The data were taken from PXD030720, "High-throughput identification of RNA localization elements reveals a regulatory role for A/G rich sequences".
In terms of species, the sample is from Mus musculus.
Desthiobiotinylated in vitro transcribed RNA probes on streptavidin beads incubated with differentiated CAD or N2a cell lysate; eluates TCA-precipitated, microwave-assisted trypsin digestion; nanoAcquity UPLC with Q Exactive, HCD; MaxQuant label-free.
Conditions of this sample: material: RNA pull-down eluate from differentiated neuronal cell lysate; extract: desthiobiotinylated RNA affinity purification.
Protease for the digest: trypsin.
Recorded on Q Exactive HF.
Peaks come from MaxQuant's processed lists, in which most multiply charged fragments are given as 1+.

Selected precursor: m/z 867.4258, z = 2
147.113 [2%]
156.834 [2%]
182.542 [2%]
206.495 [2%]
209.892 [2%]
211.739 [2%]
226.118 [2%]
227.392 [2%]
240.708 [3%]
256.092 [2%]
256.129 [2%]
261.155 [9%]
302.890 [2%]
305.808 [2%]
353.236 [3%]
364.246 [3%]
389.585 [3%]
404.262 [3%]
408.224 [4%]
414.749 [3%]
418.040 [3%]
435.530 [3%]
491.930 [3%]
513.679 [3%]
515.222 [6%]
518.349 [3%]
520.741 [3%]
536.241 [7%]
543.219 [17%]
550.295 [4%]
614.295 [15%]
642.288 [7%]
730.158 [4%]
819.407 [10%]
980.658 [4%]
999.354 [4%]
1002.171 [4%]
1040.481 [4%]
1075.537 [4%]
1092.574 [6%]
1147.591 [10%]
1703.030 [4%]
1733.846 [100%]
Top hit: FEEHVQSVDIAAFNK - almost certain
PTMs: none
Formula: C78H116N20O25
Calculated mass: 1732.8420 Da
Matched intensity: 64%
Bond coverage: 7 of 14
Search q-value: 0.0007
Organism: Mus musculus
Precursor neutral mass: 1732.837 Da
Residues whose order the peaks leave open: F1-H4, Q6-D9
Assignments: 147.113: y(1); 261.155: y(2); 408.224: y(3); 515.222: a(4); 536.241: b(9)^2; 543.219: b(4); 550.295: y(5); 614.295: a(5); 642.288: b(5); 1075.537: y(10)-NH3; 1092.574: y(10); 1733.846: precursor